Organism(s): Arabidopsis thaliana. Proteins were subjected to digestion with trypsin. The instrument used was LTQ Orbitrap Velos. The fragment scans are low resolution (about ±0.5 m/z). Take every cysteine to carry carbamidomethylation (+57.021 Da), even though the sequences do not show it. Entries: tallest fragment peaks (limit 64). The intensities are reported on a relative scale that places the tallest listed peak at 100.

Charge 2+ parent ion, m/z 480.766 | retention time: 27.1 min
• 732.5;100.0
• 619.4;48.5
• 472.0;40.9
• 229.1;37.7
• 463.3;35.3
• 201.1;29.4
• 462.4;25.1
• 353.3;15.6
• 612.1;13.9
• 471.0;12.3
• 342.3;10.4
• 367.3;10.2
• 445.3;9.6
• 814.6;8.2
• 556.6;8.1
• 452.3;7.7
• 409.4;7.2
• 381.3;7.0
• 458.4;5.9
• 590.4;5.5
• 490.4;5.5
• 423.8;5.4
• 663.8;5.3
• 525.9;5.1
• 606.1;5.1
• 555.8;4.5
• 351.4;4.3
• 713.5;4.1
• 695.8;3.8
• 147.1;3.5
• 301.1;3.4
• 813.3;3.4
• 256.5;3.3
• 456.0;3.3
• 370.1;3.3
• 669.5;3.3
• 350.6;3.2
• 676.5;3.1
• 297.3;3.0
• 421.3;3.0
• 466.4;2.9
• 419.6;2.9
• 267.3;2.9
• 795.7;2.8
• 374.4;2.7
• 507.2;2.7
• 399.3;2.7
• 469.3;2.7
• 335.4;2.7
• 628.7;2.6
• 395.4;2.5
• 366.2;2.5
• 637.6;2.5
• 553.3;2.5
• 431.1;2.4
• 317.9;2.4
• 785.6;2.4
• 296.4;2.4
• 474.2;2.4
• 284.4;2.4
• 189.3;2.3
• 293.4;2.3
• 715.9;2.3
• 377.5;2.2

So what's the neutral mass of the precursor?
Computed: 959.517 Da. Method: (m/z − 1.00728) × 2.

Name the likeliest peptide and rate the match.
1. DLLEELTK, probability 95%

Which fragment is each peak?
147.1 (y1) | 201.1 (a2) | 229.1 (b2) | 342.3 (b3) | 472.0 (precursor-H2O^2+) | 490.4 (y4) | 619.4 (y5) | 713.5 (b6) | 732.5 (y6) | 814.6 (b7)

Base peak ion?
m/z 732.5, ion y6, the last 6 residues (LEELTK), charge 1+.

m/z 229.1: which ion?
The m/z 229.1 peak is b2, meaning the first 2 residues (DL), charge 1+.